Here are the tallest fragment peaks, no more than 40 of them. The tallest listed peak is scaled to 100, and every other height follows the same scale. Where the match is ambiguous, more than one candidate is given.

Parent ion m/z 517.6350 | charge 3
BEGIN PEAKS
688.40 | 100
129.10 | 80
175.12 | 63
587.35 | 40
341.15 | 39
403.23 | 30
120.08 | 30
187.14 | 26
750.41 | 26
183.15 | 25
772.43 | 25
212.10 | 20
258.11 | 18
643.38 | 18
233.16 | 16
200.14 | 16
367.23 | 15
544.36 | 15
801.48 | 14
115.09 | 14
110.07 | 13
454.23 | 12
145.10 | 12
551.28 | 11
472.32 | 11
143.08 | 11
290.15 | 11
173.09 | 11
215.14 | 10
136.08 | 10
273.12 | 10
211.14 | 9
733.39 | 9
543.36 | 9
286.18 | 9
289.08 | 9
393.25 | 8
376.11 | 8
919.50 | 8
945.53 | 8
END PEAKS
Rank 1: AKPIPNEITALLDR (very strong, 98%)
Modified residues: none; Chemical formula: C69H119N19O21; Theoretical neutral mass: 1549.8828 Da; Mass error: +0.2 ppm; Intensity explained: 48%; Cleavages seen: 7 of 13
Assigned peaks:
  175.12 y1+
  290.15 y2+
  403.23 y3+
  587.35 y5+
  688.40 y6+
  801.48 y7+
  200.14 b2+
  750.41 b7+
  273.12 y2-NH3+
  393.25 b4-NH3+
  733.39 b7-NH3+
  286.18 int. ITA
  341.15 int. PNE
  454.23 int. IPNE
  551.28 int. PIPNE

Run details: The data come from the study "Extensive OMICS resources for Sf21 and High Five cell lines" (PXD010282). Species listed for the study: Spodoptera frugiperda and Trichoplusia ni. The peptides come from proteins digested with trypsin. Fragment m/z values are singly charged equivalents where a charge could be assigned, and as recorded otherwise.